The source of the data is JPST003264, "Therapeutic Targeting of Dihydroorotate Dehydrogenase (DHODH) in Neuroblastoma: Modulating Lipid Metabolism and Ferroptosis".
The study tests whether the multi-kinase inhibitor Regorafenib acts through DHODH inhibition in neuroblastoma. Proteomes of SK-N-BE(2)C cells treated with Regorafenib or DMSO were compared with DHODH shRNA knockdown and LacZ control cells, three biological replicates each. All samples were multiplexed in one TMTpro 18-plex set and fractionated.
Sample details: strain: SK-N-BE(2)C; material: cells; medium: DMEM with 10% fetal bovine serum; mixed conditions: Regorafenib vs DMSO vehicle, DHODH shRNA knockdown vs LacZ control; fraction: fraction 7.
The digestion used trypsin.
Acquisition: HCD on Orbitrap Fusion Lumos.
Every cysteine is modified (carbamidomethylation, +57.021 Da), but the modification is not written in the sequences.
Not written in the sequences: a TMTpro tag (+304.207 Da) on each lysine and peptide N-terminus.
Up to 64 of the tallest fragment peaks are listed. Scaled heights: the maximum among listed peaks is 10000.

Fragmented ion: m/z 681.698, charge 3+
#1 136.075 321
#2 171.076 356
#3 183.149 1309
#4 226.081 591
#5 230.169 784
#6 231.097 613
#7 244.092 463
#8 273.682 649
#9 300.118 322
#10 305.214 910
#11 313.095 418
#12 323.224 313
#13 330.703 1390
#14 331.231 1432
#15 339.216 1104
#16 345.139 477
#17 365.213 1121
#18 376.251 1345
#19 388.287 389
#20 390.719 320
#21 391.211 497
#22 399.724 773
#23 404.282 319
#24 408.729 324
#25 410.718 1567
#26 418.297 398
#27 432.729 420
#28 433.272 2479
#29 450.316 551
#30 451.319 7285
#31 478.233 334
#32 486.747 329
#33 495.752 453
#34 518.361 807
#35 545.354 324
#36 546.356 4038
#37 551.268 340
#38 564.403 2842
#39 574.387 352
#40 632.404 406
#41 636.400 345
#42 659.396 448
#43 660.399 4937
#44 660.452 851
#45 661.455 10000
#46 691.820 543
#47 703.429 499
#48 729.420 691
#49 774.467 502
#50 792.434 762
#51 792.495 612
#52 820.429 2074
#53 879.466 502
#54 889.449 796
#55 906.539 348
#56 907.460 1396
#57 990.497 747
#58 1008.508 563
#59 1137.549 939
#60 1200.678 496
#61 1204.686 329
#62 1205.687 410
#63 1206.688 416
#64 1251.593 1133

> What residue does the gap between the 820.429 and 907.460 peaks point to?
The two peaks differ by 87.031; this matches serine (S), residue mass 87.032.

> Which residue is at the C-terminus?
Lysine (K)

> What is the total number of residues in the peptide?
A total of 13 residues.

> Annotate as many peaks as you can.
451.32,y1
564.40,y2
661.46,y3
331.23,y3^2
792.50,y4
906.54,y5
376.25,b1
433.27,b2
546.36,b3
660.40,b4
820.43,b5
907.46,b6
1008.51,b7
1137.55,b8
1251.59,b9
889.45,b6-H2O
990.50,b7-H2O
518.36,a3
632.40,a4
792.43,a5
879.47,a6
226.08,EN-H2O internal
231.10,TE internal
244.09,EN internal
345.14,TEN internal
305.21,whole tag

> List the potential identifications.
AGLNCSTENMPIK
P(correct): 99%

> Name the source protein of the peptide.
Eukaryotic translation initiation factor 2 subunit 1 (EIF2S1, P05198), residues 214 to 226.